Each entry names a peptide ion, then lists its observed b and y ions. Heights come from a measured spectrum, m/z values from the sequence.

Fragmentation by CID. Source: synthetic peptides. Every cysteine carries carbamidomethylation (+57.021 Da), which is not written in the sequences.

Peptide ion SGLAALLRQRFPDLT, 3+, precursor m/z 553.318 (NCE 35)
258.145	60	b3
329.182	30	b4
391.748	30	b8++
400.219	20	b5
445.229	20	y4
513.303	30	b6
516.783	20	y8++
533.828	20	b10++
573.325	60	y9++
592.298	10	y5
607.362	50	b11++
629.867	100	y10++
665.385	180	y11++
700.904	320	y12++
713.402	200	b13++
748.399	20	y6
757.446	70	y13++
769.944	999	b14++
785.957	30	y14++
876.457	10	y7

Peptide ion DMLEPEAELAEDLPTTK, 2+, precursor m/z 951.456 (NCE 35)
360.159	70	b3
446.261	260	y4
489.201	150	b4
559.345	60	y5
674.372	90	y6
707.359	320	y13++
715.297	10	b6
771.880	50	y14++
786.334	100	b7
803.415	160	y7
828.422	70	y15++
874.452	150	y8
893.943	10	y16++
915.376	180	b8
987.536	120	y9
1028.460	90	b9
1099.498	110	b10
1116.578	90	y10
1187.615	50	y11
1228.540	80	b11
1316.658	20	y12
1343.567	70	b12
1413.711	999	y13
1456.651	320	b13
1542.753	80	y14
1755.799	20	b16

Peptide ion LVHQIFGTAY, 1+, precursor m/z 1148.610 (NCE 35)
350.219	30	b3
478.277	200	b4
558.256	10	y5
591.361	420	b5
671.340	10	y6
738.430	410	b6
795.451	190	b7
799.398	40	y7
896.499	519	b8
936.457	250	y8
967.536	999	b9

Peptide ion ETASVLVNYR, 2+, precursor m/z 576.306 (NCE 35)
175.119	10	y1
231.098	20	b2
302.135	10	b3
338.182	110	y2
389.167	20	b4
425.743	20	y7++
452.225	999	y3
461.261	30	y8++
488.235	90	b5
551.294	549	y4
601.319	60	b6
664.378	989	y5
700.388	50	b7
763.446	130	y6
814.430	20	b8
850.478	100	y7
921.515	90	y8

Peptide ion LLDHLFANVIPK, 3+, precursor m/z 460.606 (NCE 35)
147.113	20	y1
227.175	90	b2
228.663	20	y4++
244.166	240	y2
285.684	30	y5++
296.676	20	b5++
321.203	30	y6++
342.202	20	b3
357.250	240	y3
370.211	60	b6++
394.737	60	y7++
405.729	60	b7++
451.279	170	y8++
479.261	60	b4
512.285	130	b9++
519.808	50	y9++
568.827	150	b10++
570.361	180	y5
577.322	999	y10++
592.345	40	b5
633.864	290	y11++
641.398	190	y6
739.414	50	b6
788.466	80	y7
810.451	60	b7
901.551	20	y8
924.494	40	b8
1023.562	50	b9

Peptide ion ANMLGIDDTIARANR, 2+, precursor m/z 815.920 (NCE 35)
289.162	35	y2
317.128	139	b3
360.199	93	y3
401.238	627	y7++
430.212	81	b4
458.752	999	y8++
487.233	58	b5
516.300	93	y4
572.807	70	y10++
587.337	46	y5
600.317	81	b6
601.318	197	y11++
636.324	46	b12++
671.843	23	b13++
700.421	105	y6
715.344	81	b7
723.380	279	y13++
728.864	23	b14++
780.402	105	y14++
801.469	593	y7
830.371	70	b8
916.496	441	y8
931.419	23	b9
1031.523	46	y9
1044.503	12	b10
1201.628	35	y11
1271.641	105	b12
1314.712	23	y12
1342.678	35	b13
1456.721	186	b14

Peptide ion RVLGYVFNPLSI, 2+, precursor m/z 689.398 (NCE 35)
219.134	40	y2
256.177	10	b2
344.711	10	b6++
369.261	30	b3
426.282	20	b4
429.271	260	y4
475.266	50	b8++
523.793	260	b9++
543.314	100	y5
580.335	310	b10++
589.346	160	b5
623.851	999	b11++
789.451	80	y7
835.482	150	b7
949.525	500	b8
952.514	20	y8
1009.535	20	y9
1046.578	20	b9
1122.619	10	y10
1159.662	170	b10
1246.694	20	b11

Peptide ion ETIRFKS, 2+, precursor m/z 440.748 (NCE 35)
325.703	500	y5++
376.227	749	y6++
381.213	250	y3
388.227	999	b6++
537.314	500	y4
650.398	500	y5

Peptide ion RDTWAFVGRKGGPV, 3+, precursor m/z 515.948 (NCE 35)
187.095	14	b3++
215.139	127	y2
272.160	113	y3
280.135	14	b4++
315.653	28	b5++
329.182	70	y4
335.703	127	y7++
373.183	42	b3
385.238	352	y8++
389.188	42	b6++
438.722	84	b7++
457.277	605	y5
458.772	366	y9++
467.233	42	b8++
494.290	141	y10++
545.283	84	b9++
559.262	169	b4
587.330	42	y11++
609.331	155	b10++
613.378	84	y6
630.299	999	b5
637.854	310	y12++
666.352	295	b12++
670.399	830	y7
695.367	70	y13++
714.878	56	b13++
769.468	394	y8
777.368	605	b6
876.436	42	b7
916.536	127	y9
987.573	28	y10

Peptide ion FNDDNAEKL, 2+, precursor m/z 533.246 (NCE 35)
260.197	320	y2
262.119	340	b2
377.146	120	b3
389.239	160	y3
402.690	100	y7++
460.277	270	y4
467.699	450	b8++
492.173	110	b4
574.320	180	y5
606.215	60	b5
677.253	70	b6
689.346	220	y6
804.373	999	y7
806.295	280	b7
918.416	220	y8
934.390	140	b8

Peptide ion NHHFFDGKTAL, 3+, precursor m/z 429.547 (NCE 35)
132.102	90	y1
203.139	10	y2
252.109	60	b2
268.622	60	b4++
302.669	10	y6++
342.156	160	b5++
376.203	160	y7++
389.168	160	b3
399.670	180	b6++
449.737	40	y8++
489.303	130	y5
492.228	50	b8++
518.267	50	y9++
536.236	120	b4
542.752	20	b9++
578.270	999	b10++
586.796	50	y10++
604.330	380	y6
751.398	70	y7

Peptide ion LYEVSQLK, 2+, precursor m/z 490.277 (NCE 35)
260.197	20	y2
277.155	370	b2
388.255	30	y3
406.197	150	b3
433.735	40	y7++
475.287	170	y4
505.266	40	b4
574.356	260	y5
592.298	20	b5
703.398	999	y6
720.356	10	b6
833.440	20	b7
866.462	60	y7